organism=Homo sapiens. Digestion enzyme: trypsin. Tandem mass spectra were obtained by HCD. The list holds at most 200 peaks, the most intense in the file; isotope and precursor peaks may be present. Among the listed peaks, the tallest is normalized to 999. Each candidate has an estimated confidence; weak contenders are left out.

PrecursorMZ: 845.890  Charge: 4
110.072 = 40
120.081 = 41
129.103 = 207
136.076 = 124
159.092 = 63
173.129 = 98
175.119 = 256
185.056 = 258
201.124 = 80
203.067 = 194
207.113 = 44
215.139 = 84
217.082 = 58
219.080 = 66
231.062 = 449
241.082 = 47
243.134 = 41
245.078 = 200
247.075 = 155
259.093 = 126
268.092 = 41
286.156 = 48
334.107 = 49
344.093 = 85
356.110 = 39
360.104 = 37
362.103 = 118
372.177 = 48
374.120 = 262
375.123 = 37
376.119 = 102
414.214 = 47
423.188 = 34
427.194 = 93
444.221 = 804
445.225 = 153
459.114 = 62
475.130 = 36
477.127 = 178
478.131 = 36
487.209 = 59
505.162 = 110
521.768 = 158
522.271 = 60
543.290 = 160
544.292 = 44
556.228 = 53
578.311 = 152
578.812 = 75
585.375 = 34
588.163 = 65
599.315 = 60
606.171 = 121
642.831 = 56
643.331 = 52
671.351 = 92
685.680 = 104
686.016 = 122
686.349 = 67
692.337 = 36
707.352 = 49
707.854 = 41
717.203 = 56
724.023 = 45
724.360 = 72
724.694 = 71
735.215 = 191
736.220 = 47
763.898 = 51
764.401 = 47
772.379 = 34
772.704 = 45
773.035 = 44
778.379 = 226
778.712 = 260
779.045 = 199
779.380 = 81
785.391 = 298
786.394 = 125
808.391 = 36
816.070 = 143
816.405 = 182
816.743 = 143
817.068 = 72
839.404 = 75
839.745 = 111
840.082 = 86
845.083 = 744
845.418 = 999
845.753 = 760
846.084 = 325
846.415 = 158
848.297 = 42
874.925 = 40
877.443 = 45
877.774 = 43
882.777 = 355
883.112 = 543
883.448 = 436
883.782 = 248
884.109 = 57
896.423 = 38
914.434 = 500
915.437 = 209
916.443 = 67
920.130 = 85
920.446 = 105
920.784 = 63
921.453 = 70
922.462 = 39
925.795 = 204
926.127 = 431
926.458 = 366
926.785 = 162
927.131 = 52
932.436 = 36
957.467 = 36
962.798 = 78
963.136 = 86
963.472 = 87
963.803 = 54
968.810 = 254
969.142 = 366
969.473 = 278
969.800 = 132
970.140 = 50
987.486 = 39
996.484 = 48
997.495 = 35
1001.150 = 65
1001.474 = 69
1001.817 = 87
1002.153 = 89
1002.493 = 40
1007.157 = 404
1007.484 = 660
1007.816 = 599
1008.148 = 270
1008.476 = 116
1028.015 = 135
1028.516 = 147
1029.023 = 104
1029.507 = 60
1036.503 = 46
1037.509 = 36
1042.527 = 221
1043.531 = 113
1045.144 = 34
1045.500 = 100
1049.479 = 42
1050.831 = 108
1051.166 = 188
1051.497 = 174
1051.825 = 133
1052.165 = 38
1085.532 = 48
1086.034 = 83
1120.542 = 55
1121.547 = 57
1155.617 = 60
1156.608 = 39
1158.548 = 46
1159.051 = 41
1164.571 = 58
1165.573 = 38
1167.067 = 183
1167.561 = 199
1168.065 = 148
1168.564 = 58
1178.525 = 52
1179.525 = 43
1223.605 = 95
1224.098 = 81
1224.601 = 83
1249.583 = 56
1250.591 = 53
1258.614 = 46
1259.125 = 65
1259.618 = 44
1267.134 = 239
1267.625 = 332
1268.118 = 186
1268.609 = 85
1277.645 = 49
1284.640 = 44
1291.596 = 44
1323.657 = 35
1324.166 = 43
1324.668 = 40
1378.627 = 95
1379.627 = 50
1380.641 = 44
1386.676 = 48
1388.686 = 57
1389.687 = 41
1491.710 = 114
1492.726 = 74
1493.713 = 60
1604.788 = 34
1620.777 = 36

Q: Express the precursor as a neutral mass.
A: 3379.531 Da, calculated as (m/z − 1.00728) × 4.

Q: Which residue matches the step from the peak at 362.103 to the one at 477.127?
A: The two peaks differ by 115.024; this matches aspartate (D), residue mass 115.027.

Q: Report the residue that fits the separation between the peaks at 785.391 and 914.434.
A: The two peaks differ by 129.043; this matches glutamate (E), residue mass 129.043.

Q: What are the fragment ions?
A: 175.119 y(1), 444.221 y(4), 543.290 y(5), 671.351 y(6), 785.391 y(7), 914.434 y(8), 1042.527 y(9), 521.768 y(9)²⁺, 1155.617 y(10), 578.311 y(10)²⁺, 642.831 y(11)²⁺, 707.352 y(12)²⁺, 763.898 y(13)²⁺, 1028.015 y(17)²⁺, 685.680 y(17)³⁺, 1085.532 y(18)²⁺, 724.023 y(18)³⁺, 1167.067 y(19)²⁺, 778.379 y(19)³⁺, 1223.605 y(20)²⁺, 816.070 y(20)³⁺, 1267.134 y(21)²⁺, 1323.657 y(22)²⁺, 882.777 y(22)³⁺, 925.795 y(23)³⁺, 968.810 y(24)³⁺, 1007.157 y(25)³⁺, 1050.831 y(26)³⁺, 231.062 b(2), 362.103 b(3), 477.127 b(4), 606.171 b(5), 735.215 b(6), 848.297 b(7), 427.194 y(4)-NH3, 896.423 y(8)-H2O, 1158.548 y(19)-NH3²⁺, 1258.614 y(21)-NH3²⁺, 344.093 b(3)-H2O, 459.114 b(4)-H2O, 588.163 b(5)-H2O, 717.203 b(6)-H2O, 203.067 a(2), 334.107 a(3), 173.129 int. IS-CO, 201.124 int. IS, 215.139 int. EI-CO, 217.082 int. DE-CO, 219.080 int. DM-CO, 241.082 int. EE-H2O, 243.134 int. EI, 245.078 int. DE, 247.075 int. DM, 259.093 int. EE, 356.110 int. DEE-H2O, 372.177 int. EEI, 374.120 int. DEE, 376.119 int. MDE, 505.162 int. MDEE, 136.076 immonium Y, 159.092 immonium W, 375.123 int. DEE isotope, 445.225 y(4) isotope, 478.131 b(4) isotope, 522.271 y(9)²⁺ isotope, 544.292 y(5) isotope, 578.812 y(10)²⁺ isotope, 643.331 y(11)²⁺ isotope, 686.016 y(17)³⁺ isotope, 686.349 y(17)³⁺ 2nd isotope, 707.854 y(12)²⁺ isotope, 724.360 y(18)³⁺ isotope, 724.694 y(18)³⁺ 2nd isotope, 736.220 b(6) isotope, 764.401 y(13)²⁺ isotope, 778.712 y(19)³⁺ isotope, 779.045 y(19)³⁺ 2nd isotope, 779.380 y(19)³⁺ 3rd isotope, 786.394 y(7) isotope, 816.405 y(20)³⁺ isotope, 816.743 y(20)³⁺ 2nd isotope, 883.112 y(22)³⁺ isotope, 883.448 y(22)³⁺ 2nd isotope, 883.782 y(22)³⁺ 3rd isotope, 915.437 y(8) isotope, 916.443 y(8) 2nd isotope, 926.127 y(23)³⁺ isotope, 926.458 y(23)³⁺ 2nd isotope, 926.785 y(23)³⁺ 3rd isotope, 969.142 y(24)³⁺ isotope, 969.473 y(24)³⁺ 2nd isotope, 969.800 y(24)³⁺ 3rd isotope, 1007.484 y(25)³⁺ isotope, 1007.816 y(25)³⁺ 2nd isotope, 1008.148 y(25)³⁺ 3rd isotope, 1028.516 y(17)²⁺ isotope, 1029.023 y(17)²⁺ 2nd isotope, 1043.531 y(9) isotope, 1051.166 y(26)³⁺ isotope, 1051.497 y(26)³⁺ 2nd isotope, 1051.825 y(26)³⁺ 3rd isotope, 1086.034 y(18)²⁺ isotope, 1159.051 y(19)-NH3²⁺ isotope, 1167.561 y(19)²⁺ isotope, 1168.065 y(19)²⁺ 2nd isotope, 1168.564 y(19)²⁺ 3rd isotope, 1224.098 y(20)²⁺ isotope, 1224.601 y(20)²⁺ 2nd isotope, 1259.125 y(21)-NH3²⁺ isotope, 1259.618 y(21)-NH3²⁺ 2nd isotope, 1267.625 y(21)²⁺ isotope, 1268.118 y(21)²⁺ 2nd isotope, 1268.609 y(21)²⁺ 3rd isotope, 1324.166 y(22)²⁺ isotope, 1324.668 y(22)²⁺ 2nd isotope

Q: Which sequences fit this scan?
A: DDMDEEISIYDGRWEIEELKENQVPGDR (prob. 0.99)

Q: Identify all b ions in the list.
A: b2, b3, b4, b5, b6 and b7.